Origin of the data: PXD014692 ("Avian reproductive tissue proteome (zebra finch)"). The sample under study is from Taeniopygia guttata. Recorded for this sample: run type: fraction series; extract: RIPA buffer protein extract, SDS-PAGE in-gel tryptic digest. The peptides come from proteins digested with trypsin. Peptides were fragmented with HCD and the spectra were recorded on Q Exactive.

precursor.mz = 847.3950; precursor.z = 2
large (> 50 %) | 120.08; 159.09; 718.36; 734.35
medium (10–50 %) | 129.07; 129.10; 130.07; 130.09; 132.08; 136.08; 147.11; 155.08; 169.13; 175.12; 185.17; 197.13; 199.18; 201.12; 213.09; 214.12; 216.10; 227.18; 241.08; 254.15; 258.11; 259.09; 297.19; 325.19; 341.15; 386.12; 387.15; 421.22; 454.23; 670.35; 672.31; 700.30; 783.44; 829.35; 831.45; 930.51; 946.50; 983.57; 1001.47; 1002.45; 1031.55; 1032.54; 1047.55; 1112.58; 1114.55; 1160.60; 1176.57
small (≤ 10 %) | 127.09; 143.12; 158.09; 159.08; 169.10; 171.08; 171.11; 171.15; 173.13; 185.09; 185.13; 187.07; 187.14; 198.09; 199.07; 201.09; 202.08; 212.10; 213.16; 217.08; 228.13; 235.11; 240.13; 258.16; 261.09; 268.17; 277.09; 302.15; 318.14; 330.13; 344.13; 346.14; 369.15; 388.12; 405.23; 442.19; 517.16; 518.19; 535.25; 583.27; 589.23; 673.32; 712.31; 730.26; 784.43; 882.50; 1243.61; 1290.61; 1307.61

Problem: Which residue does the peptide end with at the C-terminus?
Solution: Arginine, i.e. R.

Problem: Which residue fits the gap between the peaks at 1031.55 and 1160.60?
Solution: Here the gap is 129.05, a match for glutamate (E) with its residue mass of 129.04.

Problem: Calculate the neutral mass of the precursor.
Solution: 1692.775 Da, where the mass equals 2 times (m/z − 1.00728).

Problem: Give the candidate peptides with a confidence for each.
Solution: GAEEM[+15.9949]ETVIPTDVMR - 99%

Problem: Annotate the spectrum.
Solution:
129.07  b2
158.09  y1-NH3
175.12  y1
258.11  b3
330.13  int AEE
346.14  int DVM
369.15  b4-H2O
387.15  b4
405.23  y3
718.36  y6
831.45  y7
930.51  y8
1031.55  y9
1160.60  y10
1290.61  y11-NH3

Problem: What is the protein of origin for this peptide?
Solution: protein deglycase (PARK7, H0YWD3), residues 51 to 65.

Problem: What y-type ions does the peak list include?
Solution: y1, y3, y6, y7, y8, y9 and y10.

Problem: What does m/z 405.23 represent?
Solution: At m/z 405.23 the ion is y3, which denotes the last 3 residues (VMR), charge 1+.